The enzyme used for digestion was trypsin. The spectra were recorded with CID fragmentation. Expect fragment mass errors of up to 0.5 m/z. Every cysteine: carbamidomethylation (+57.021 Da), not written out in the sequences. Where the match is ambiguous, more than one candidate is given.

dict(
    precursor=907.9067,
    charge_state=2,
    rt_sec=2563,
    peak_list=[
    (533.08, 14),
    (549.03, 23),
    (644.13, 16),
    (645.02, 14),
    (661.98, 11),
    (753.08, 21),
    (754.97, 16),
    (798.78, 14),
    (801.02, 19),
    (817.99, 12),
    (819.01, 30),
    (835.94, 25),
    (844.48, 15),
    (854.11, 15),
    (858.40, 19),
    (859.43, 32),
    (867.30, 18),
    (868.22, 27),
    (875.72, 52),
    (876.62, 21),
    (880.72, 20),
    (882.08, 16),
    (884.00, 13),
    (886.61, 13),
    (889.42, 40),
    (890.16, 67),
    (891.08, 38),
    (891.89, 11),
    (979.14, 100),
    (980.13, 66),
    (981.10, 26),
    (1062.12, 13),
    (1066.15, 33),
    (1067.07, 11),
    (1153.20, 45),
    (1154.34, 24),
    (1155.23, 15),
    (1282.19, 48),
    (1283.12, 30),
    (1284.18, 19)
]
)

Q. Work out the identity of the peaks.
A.
| m/z | ion |
|---|---|
| 533.08 | b(5) |
| 549.03 | y(4) |
| 661.98 | b(6) |
| 753.08 | y(6) |
| 754.97 | y(13)++ |
| 798.78 | y(14)++ |
| 817.99 | b(8)-H2O |
| 819.01 | b(8)-NH3 |
| 835.94 | b(8) |
| 882.08 | y(7) |
| 979.14 | y(8) |
| 980.13 | y(8) isotope |
| 1062.12 | b(10) |
| 1066.15 | y(9) |
| 1067.07 | y(9) isotope |
| 1153.20 | y(10) |
| 1154.34 | y(10) isotope |
| 1282.19 | y(11) |
| 1283.12 | y(11) isotope |

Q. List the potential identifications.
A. AM(ox)SNIESSPEGFNM(ox)LR
Estimated confidence: secure, 99%

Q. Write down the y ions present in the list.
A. y4, y6, y7, y8, y9, y10, y11, y13 and y14.

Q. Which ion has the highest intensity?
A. m/z 979.14 is assigned as y(8), that is, the last 8 residues (PEGFNMLR), charge 1+.

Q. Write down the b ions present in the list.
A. b5, b6, b8 and b10.